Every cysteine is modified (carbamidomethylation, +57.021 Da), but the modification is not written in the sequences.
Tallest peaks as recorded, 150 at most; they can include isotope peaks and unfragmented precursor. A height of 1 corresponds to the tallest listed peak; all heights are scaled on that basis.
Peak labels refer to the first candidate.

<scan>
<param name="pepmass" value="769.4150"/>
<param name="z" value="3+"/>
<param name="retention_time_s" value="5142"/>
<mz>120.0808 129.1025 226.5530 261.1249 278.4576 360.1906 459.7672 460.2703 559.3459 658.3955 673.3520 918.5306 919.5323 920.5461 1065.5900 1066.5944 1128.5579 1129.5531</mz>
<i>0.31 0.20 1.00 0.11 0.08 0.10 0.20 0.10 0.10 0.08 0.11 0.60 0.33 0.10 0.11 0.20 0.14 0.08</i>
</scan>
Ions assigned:
559.3459 y5+
918.5306 y8+
459.7672 y8++
1065.5900 y9+
1128.5579 b10+
129.1025 y1-H2O+
261.1249 PY internal
360.1906 PYV internal
673.3520 PYVLEA internal
120.0808 imm(F)
460.2703 y8++ isotope
919.5323 y8+ isotope
1129.5531 b10+ isotope
Candidates, best first:
1) IKEVAQTDENLFPYVLEAVK: 60%
Observed mass: 2305.223 Da

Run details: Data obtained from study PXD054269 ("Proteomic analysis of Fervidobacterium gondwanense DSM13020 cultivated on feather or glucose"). Sample source (organism): Fervidobacterium gondwanense DSM 13020. Sample details: strain: DSM 13020; genome: CP126501. Cleaved with trypsin. Instrument = Orbitrap Exploris 480.